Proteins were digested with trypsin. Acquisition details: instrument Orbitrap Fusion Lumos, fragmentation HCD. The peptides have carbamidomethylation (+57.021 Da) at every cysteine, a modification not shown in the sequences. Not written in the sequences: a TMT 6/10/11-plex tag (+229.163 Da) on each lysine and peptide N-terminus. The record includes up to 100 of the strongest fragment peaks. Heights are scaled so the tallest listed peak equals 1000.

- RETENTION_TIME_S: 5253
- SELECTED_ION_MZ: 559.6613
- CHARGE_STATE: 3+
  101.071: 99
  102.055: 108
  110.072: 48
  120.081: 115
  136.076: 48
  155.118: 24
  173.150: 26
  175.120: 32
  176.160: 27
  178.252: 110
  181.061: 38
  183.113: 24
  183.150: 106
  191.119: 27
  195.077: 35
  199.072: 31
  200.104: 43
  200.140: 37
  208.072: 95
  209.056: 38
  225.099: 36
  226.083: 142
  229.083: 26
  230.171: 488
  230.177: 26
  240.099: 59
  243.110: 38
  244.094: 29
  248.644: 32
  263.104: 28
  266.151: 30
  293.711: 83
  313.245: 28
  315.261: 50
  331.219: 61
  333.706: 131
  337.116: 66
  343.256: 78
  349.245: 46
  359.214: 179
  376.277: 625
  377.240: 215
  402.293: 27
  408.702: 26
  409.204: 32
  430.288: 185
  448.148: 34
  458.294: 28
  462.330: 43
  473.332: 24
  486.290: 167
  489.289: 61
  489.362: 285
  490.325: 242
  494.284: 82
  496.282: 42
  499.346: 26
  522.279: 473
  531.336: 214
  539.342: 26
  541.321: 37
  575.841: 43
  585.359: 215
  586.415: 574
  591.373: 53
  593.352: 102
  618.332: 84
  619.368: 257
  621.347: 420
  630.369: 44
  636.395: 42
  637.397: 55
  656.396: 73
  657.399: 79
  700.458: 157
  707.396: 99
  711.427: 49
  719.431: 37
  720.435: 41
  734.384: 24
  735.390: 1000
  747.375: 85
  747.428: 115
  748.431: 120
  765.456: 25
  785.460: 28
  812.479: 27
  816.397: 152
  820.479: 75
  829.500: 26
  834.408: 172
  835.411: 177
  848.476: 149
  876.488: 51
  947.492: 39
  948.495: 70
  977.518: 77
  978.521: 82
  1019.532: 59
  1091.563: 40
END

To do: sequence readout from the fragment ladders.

Precursor: m/z 559.6613; charge: 3+; neutral mass: 1675.962 Da.

The y series goes from the C-terminus, and its starting value is water plus a proton (19.018):
y1 376.277: +357.259 = K(+229.16)
y2 489.362: +113.085 = L/I
y3 586.415: +97.053 = P
y4 700.458: +114.043 = N
y5 829.500: +129.042 = E
MH+ minus the last y ion: 847.47 = an open gap

b ions: N-terminus first, starting mass one proton (1.007):
b1 359.214: +358.207 = E with the terminal +229.16
b2 522.279: +163.065 = Y
b3 621.347: +99.068 = V
b4 735.390: +114.043 = N
b5 848.476: +113.086 = L/I
b6 977.518: +129.042 = E
b7 1091.563: +114.045 = N
Difference between MH+ less water and the last b ion: 567.40 = an open gap

The peptide matched here is EYVNIENPIK; its mass is calculated as 1675.955 Da. These steps cannot tell L from I.

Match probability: 99%
Ion assignments:
imm(E) 102.06
imm(Y) 136.08
EN-H2O internal 226.08
cleaved tag 230.17
EN internal 244.09
y3++ 293.71
a1+ 331.22
b1+ 359.21
y1+ 376.28
y2+ 489.36
a2+ 494.28
b2+ 522.28
y3+ 586.42
a3+ 593.35
b3+ 621.35
y4+ 700.46
a4+ 707.40
b4+ 735.39
y5-NH3+ 812.48
a5+ 820.48
y5+ 829.50
b5+ 848.48
b6+ 977.52
b6+ iso1 978.52
b7+ 1091.56